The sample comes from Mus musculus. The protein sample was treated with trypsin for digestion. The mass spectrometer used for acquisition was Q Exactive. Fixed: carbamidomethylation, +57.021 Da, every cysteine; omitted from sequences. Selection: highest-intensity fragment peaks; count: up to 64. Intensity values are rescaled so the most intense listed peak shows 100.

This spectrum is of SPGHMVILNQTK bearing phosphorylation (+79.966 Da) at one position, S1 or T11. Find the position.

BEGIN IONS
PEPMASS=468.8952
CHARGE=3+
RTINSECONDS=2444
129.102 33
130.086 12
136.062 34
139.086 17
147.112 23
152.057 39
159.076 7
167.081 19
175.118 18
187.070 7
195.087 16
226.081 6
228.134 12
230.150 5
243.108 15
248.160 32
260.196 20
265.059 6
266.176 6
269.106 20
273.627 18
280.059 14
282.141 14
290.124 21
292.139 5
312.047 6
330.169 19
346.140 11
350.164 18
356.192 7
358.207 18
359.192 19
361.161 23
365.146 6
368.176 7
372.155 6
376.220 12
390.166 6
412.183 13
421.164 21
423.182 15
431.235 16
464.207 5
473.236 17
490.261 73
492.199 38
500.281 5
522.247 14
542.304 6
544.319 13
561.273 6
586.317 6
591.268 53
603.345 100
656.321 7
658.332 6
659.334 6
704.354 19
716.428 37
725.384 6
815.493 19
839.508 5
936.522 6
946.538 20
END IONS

The modification must be on S1, not on T11, to fit y4 at 490.261, y5 at 603.345 and y6 at 716.428. It is on S1, making the peptide S(ph)PGHMVILNQTK.

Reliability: 0.99
Matched peaks:
  129.102 y1-H2O
  130.086 y1-NH3
  147.112 y1
  167.081 b2-H3PO4
  195.087 GH internal
  228.134 LN internal
  230.150 y2-H2O
  243.108 NQ internal
  248.160 y2
  265.059 b2
  269.106 HM internal
  292.139 PGH internal
  356.192 LNQ internal
  358.207 y3-H2O
  359.192 y3-NH3
  361.161 b4-H3PO4
  368.176 HMV internal
  376.220 y3
  423.182 PGHM internal
  473.236 y4-NH3
  490.261 y4
  492.199 b5-H3PO4
  522.247 PGHMV internal
  542.304 y9^2
  586.317 y5-NH3
  591.268 b6-H3PO4
  603.345 y5
  704.354 b7-H3PO4
  716.428 y6
  815.493 y7
  946.538 y8